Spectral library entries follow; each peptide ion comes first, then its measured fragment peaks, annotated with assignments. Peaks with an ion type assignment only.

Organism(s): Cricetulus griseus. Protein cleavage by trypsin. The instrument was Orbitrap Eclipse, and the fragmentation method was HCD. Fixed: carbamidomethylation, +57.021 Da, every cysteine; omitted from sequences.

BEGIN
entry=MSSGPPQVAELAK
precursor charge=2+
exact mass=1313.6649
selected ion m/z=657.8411
# peak_mz|norm. int. [%]|Ion
127.087|5|GP-CO internal
129.103|6|y1-H2O
130.087|3|y1-NH3
147.113|9|y1
155.082|6|GP internal
191.085|17|a2
201.070|4|b2-H2O
201.124|5|y2-NH3
215.140|15|EL-CO internal
218.150|10|y2
219.080|15|b2
224.104|9|SGP-H2O internal
242.114|3|SGP internal
243.135|7|EL internal
288.102|11|b3-H2O
323.172|3|PPQ internal
331.235|7|y3
345.124|8|b4-H2O
363.135|4|b4
428.252|8|y8^2
460.278|6|y4
476.778|100|y9^2
505.289|11|y10^2
531.316|16|y5
539.800|11|y11-H2O^2
548.805|6|y11^2
592.321|3|y12^2
622.320|3|PPQVAE internal
630.384|10|y6
758.442|6|y7
855.496|59|y8
952.549|46|y9
1009.570|27|y10
1096.602|29|y11
1183.634|18|y12
END
Certainty: very strong

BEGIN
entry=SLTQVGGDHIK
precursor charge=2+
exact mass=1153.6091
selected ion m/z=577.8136
# peak_mz|norm. int. [%]|Ion
129.102|13|y1-H2O
130.086|3|y1-NH3
147.113|9|y1
173.129|63|a2
201.124|43|b2
260.197|6|y2
284.161|10|b3-H2O
302.172|14|b3
329.183|7|TQV internal
367.137|5|GGDH internal
397.257|12|y3
412.220|15|b4-H2O
418.226|9|y8-H2O^2
418.719|11|y8-NH3^2
427.231|4|y8^2
430.231|10|b4
468.750|11|y9-H2O^2
477.754|34|y9^2
501.304|3|a5
511.289|4|b5-H2O
512.279|3|y4
529.299|6|b5
551.294|3|y5-H2O
568.808|15|p-H2O^2
569.307|20|y5
608.316|6|y6-H2O
626.327|100|y6
707.383|4|y7-H2O
725.395|78|y7
835.443|5|y8-H2O
836.429|17|y8-NH3
853.455|22|y8
895.428|4|b9
936.490|3|y9-H2O
954.502|43|y9
1008.511|3|b10
END
Certainty: very strong